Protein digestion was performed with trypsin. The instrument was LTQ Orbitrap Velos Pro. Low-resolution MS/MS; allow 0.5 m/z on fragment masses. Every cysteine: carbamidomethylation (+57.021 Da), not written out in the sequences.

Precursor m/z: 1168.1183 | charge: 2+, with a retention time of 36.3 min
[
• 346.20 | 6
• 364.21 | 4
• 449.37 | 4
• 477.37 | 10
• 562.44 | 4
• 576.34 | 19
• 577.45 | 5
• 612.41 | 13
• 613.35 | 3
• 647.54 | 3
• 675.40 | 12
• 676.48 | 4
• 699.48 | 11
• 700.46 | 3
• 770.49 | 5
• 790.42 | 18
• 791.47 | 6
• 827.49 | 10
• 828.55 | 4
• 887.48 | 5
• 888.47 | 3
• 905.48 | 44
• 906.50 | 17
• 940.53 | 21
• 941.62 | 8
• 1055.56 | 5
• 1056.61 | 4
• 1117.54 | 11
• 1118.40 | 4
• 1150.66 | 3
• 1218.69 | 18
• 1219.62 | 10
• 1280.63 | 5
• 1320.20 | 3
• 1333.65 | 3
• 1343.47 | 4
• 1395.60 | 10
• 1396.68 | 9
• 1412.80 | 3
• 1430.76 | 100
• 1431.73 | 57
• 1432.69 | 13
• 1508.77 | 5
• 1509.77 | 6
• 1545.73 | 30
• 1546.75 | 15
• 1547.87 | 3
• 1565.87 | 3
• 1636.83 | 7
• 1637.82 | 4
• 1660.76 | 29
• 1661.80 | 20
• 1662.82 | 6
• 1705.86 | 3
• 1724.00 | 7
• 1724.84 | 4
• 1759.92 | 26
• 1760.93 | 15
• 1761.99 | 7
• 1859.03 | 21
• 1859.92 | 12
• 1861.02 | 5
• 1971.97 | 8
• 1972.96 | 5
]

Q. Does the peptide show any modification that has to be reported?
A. No, none to report.

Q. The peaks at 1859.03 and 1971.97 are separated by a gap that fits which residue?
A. Subtraction gives 112.94, which matches the residue mass of leucine or isoleucine (L/I) (113.08).

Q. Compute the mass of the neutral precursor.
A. 2334.222 Da; that is (m/z − 1.00728) times 2.

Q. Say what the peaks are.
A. 612.41 (y6), 699.48 (y7 +S), 770.49 (y8 +A), 827.49 (y9 +G), 940.53 (y10 +L), 1055.56 (y11 +D), 1218.69 (y12 +Y), 1333.65 (y13 +D), 1430.76 (y14 +P), 1545.73 (y15 +D), 1660.76 (y16 +D), 1759.92 (y17 +V), 1859.03 (y18 +V), 1971.97 (y19 +I), 364.21 (b3 +HLL), 477.37 (b4 +I), 576.34 (b5 +V), 675.40 (b6 +V), 790.42 (b7 +D), 905.48 (b8 +D), 1117.54 (b10 +PD), 1280.63 (b11 +Y), 1395.60 (b12 +D), 1508.77 (b13 +L), 1565.87 (b14 +G), 1636.83 (b15 +A), 1724.00 (b16 +S), 1412.80 (y14-H2O), 346.20 (b3-H2O), 887.48 (b8-H2O), 1705.86 (b16-H2O), 449.37 (a4), 647.54 (a6), 577.45 (b5 isotope), 613.35 (y6 isotope), 676.48 (b6 isotope), 700.46 (y7 isotope), 791.47 (b7 isotope), 828.55 (y9 isotope), 906.50 (b8 isotope), 941.62 (y10 isotope), 1056.61 (y11 isotope), 1118.40 (b10 isotope), 1219.62 (y12 isotope), 1396.68 (b12 isotope), 1431.73 (y14 isotope), 1509.77 (b13 isotope), 1546.75 (y15 isotope), 1637.82 (b15 isotope), 1661.80 (y16 isotope), 1724.84 (b16 isotope), 1760.93 (y17 isotope), 1859.92 (y18 isotope), 1972.96 (y19 isotope)

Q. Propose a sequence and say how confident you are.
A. HLLIVVDDPDYDLGASPLAVGR (very high, 99%)

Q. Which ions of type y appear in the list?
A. y6, y7, y8, y9, y10, y11, y12, y13, y14, y15, y16, y17, y18 and y19.

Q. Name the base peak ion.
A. The m/z 1430.76 peak is y14, meaning the last 14 residues (PDYDLGASPLAVGR), charge 1+.

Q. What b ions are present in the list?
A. b3, b4, b5, b6, b7, b8, b10, b11, b12, b13, b14, b15 and b16.